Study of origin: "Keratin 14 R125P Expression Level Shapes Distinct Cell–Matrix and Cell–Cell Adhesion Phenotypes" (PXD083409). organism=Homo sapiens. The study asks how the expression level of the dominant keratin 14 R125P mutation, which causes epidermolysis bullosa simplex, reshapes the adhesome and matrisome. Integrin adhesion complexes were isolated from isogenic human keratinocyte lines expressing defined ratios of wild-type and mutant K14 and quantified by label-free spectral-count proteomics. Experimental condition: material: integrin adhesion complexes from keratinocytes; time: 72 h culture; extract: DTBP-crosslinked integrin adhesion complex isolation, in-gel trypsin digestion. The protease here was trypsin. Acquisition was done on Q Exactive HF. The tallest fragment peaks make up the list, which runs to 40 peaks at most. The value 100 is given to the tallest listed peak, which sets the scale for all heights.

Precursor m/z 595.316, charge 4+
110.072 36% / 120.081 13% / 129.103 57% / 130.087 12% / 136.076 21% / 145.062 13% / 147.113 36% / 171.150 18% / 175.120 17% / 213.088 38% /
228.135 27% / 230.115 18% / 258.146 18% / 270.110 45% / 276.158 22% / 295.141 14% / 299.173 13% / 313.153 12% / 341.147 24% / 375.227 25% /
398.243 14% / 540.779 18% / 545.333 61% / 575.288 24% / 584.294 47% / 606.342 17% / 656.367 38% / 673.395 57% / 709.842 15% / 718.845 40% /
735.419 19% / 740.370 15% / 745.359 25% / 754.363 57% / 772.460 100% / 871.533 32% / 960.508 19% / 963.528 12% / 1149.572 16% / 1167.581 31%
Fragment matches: {"y1 +K": 147.113, "y2 +E": 276.158, "y3 +V": 375.227, "y5 +GL": 545.333, "y6 +Q": 673.395, "y7 +V": 772.460, "y8 +V": 871.533, "y12 2+": 606.342, "b7": 735.419, "b12 2+": 540.779, "b13 +S": 1167.581, "b13 2+": 584.294, "b16 2+ +PDG": 718.845, "b17 2+ +A": 754.363, "y1-H2O": 129.103, "y1-NH3": 130.087, "y2-H2O": 258.146, "y6-NH3": 656.367, "b13-H2O": 1149.572, "b13-H2O 2+": 575.288, "b16-H2O 2+": 709.842, "b17-H2O 2+": 745.359, "internal GS": 145.062, "internal PD": 213.088, "internal VQ": 228.135, "internal PDG": 270.110, "internal QGL": 299.173, "internal PDGA": 341.147, "internal AVVQ": 398.243, "immonium H": 110.072}
Plausible peptides:
* KALHEGVGSGSGSPDGAVVQGLVEK (confidence 90%)
PTMs: none; Molecular formula: C101H168N30O36; Intensity explained: 86%; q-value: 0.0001; Protein's organism: Homo sapiens; Order not shown by the fragments: K1-V7, G8-G12, P14-G16, G21-L22